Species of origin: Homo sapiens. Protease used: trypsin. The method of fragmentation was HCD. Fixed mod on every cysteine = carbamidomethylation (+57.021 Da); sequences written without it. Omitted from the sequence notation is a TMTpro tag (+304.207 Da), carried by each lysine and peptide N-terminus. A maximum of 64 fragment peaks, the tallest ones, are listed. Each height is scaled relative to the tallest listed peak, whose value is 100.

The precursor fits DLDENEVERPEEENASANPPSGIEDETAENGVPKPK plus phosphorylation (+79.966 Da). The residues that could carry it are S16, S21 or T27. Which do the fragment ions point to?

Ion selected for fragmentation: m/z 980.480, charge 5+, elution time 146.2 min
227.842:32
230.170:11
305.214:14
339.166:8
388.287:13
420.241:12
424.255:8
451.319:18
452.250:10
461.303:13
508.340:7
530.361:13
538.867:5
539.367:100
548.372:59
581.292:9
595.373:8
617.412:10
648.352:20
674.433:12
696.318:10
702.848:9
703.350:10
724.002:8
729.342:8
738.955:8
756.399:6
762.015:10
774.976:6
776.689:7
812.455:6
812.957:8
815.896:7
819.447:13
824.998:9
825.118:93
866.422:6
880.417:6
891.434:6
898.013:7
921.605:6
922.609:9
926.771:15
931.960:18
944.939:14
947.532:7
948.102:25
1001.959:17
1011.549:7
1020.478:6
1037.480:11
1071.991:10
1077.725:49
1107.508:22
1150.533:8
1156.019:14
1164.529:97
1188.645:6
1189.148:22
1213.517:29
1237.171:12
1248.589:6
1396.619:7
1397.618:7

With the modification on S16 there is a fit to y(18)+++ at 825.118, b(18)++ at 1213.517 and y(18)++ at 1237.171; with it on S21 there is not. The modification must be on S16, not on T27, to fit y(18)+++ at 825.118, b(18)++ at 1213.517 and y(18)++ at 1237.171. Result: site S16, DLDENEVERPEEENAS[Phospho]ANPPSGIEDETAENGVPKPK.

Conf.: very strong
Peak annotations: cleaved tag at 305.214, int. PPSG at 339.166, b(1) at 420.241, y(1) at 451.319, int. PPSGI at 452.250, y(2)-H2O at 530.361, y(4)++ at 539.367, y(2) at 548.372, int. PPSGIE at 581.292, y(6)++ at 617.412, b(3) at 648.352, y(7)++ at 674.433, b(9)++ at 702.848, b(9)++ isotope at 703.350, y(8)++ at 738.955, b(11)++ at 815.896, y(10)++ at 824.998, y(18)+++ at 825.118, b(12)++ at 880.417, b(5) at 891.434, b(13)++ at 944.939, b(14)++ at 1001.959, y(13)++ at 1011.549, b(6) at 1020.478, b(15)++ at 1037.480, b(16)-H3PO4++ at 1071.991, y(4) at 1077.725, b(17)-H3PO4++ at 1107.508, b(18)-H3PO4++ at 1164.529, y(17)++ at 1188.645, b(18)++ at 1213.517, y(18)++ at 1237.171, b(8) at 1248.589